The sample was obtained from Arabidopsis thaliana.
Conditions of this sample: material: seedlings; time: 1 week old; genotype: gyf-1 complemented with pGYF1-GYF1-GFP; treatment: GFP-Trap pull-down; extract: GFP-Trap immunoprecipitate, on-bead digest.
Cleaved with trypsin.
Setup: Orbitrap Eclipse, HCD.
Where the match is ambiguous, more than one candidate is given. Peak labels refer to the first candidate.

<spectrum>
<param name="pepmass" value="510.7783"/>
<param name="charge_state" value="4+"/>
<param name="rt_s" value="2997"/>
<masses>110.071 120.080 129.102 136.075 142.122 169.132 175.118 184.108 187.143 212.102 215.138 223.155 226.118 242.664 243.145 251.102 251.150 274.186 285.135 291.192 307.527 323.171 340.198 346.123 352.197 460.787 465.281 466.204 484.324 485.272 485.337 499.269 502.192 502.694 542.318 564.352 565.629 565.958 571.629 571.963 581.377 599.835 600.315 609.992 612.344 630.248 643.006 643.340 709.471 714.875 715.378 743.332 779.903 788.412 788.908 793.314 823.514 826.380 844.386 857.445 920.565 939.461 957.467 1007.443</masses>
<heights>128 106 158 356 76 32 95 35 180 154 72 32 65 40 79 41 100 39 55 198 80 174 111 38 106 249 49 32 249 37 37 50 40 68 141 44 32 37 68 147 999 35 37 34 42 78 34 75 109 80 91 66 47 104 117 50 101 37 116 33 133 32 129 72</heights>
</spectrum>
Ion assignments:
110.071 H immonium
120.080 F immonium
136.075 Y immonium
175.118 y1
184.108 PN-CO internal
187.143 a2
212.102 PN internal
215.138 b2
223.155 LH-CO internal
242.664 y4++
243.145 NK internal
251.150 LH internal
274.186 y2
285.135 HF internal
291.192 y5++
307.527 y8+++
340.198 PNK internal
346.123 TED internal
352.197 TLH internal
460.787 y8++
465.281 b4
484.324 y4
499.269 TLHF internal
542.318 y9++
564.352 y5-NH3
571.629 y14+++
581.377 y5
599.835 y10++
612.344 b5
643.006 y16+++
643.340 y16+++ isotope
709.471 y6
714.875 y12++
715.378 y12++ isotope
779.903 y13-NH3++
788.412 y13++
788.908 y13++ isotope
823.514 y7
920.565 y8
939.461 b8-H2O
957.467 b8
Proposed peptide: LTLHFTEDYPNKPPIVR (high)
PTMs: none; Formula: C95H146N24O26; Error: +0.0 ppm; Share of listed intensity explained: 77%